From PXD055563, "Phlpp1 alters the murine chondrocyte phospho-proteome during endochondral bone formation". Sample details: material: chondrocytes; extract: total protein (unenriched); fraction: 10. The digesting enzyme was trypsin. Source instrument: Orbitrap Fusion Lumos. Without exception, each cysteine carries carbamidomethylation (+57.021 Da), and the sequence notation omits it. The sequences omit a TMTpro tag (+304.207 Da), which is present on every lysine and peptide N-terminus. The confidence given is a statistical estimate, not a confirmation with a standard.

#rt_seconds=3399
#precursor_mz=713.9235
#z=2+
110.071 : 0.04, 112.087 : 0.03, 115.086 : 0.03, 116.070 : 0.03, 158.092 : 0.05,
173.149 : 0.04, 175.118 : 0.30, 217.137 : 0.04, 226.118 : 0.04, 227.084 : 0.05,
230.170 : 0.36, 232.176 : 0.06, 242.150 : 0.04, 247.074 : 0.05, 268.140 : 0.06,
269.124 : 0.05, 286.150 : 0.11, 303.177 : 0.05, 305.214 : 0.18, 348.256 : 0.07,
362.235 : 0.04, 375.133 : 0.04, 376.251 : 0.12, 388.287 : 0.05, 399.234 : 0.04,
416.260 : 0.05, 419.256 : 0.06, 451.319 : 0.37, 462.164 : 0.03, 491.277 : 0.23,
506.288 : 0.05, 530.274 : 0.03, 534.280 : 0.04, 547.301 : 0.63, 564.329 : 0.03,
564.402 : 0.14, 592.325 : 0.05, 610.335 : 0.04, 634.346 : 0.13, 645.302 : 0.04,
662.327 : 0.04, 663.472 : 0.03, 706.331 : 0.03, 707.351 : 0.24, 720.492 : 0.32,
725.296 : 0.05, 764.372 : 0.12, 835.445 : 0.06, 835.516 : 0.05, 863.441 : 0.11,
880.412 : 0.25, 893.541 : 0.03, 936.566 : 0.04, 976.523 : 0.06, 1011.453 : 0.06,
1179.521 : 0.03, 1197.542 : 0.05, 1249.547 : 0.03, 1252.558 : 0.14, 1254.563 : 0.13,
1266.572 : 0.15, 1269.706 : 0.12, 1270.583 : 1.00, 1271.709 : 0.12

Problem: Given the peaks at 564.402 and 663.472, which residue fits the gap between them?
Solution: The residue matching the gap of 99.070 is valine (V), residue mass 99.068.

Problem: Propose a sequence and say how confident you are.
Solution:
  ADTN(deam)GVIK, 99%

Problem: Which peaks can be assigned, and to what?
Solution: 451.32 is y1 +K, 564.40 is y2 +I, 663.47 is y3 +V, 720.49 is y4 +G, 835.52 is y5 +N(deam), 936.57 is y6 +T, 376.25 is b1 +A, 491.28 is b2 +D, 592.33 is b3 +T, 707.35 is b4 +N(deam), 764.37 is b5 +G, 863.44 is b6 +V, 976.52 is b7 +I, 348.26 is a1, 564.33 is a3, 835.45 is a6, 305.21 is tag ion

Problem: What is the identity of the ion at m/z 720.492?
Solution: The ion observed at m/z 720.492 is y4. It represents the last 4 residues (GVIK), charge 1+.

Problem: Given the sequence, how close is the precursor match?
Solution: Theory gives m/z 713.9235; the error is then 0.0 ppm.

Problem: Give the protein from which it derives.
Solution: ATP-dependent RNA helicase DDX19A (Ddx19a, Q61655), residues 32 to 39.

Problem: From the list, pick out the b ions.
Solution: b1, b2, b3, b4, b5, b6 and b7.